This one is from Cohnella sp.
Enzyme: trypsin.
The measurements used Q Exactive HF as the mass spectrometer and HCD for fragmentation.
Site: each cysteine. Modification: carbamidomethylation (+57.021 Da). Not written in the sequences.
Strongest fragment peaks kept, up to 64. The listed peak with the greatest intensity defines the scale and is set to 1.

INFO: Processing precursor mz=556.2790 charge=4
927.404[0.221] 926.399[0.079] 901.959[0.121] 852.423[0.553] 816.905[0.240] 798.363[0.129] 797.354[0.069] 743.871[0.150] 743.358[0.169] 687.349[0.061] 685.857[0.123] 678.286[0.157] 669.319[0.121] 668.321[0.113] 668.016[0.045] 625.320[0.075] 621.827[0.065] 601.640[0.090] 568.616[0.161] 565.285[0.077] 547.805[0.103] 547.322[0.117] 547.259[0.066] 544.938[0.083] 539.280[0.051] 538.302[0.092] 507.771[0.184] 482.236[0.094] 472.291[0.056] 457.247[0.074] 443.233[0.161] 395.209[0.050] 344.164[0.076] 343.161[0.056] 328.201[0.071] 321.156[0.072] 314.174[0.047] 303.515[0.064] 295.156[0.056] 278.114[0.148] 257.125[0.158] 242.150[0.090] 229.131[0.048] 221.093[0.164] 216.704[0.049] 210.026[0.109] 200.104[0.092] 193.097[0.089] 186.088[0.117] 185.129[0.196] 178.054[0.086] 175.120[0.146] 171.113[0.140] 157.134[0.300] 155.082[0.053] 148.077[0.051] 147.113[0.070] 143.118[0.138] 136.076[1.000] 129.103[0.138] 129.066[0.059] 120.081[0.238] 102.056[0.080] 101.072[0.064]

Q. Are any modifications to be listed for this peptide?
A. No, nothing to report.

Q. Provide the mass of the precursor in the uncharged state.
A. Neutral mass = 4 × (m/z − 1.00728) = 2221.087 Da.

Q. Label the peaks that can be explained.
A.
  175.120 y1
  295.156 y4++
  507.771 y8++
  565.285 y9++
  621.827 y10++
  685.857 y11++
  816.905 y13++
  544.938 y13+++
  852.423 y14++
  568.616 y14+++
  901.959 y15++
  601.640 y15+++
  625.320 y16+++
  221.093 b2
  278.114 b3
  443.233 y3-NH3
  743.871 b15-H2O++
  193.097 a2
  129.066 int(GA)
  143.118 int(AV-CO)
  171.113 int(AV)
  186.088 int(GGA)
  200.104 int(GAA)
  242.150 int(QI)
  257.125 int(GGAA)
  101.072 imm Q
  102.056 imm E
  120.081 imm F
  136.076 imm Y

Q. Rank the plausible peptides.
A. YGGAAVAFDQIDKAPEERER
Probability: 0.99

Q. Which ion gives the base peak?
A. The peak at m/z 136.076 is assigned to imm Y, which represents the immonium ion of tyrosine.

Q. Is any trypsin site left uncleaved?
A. 2 left uncut: after K13 and R18.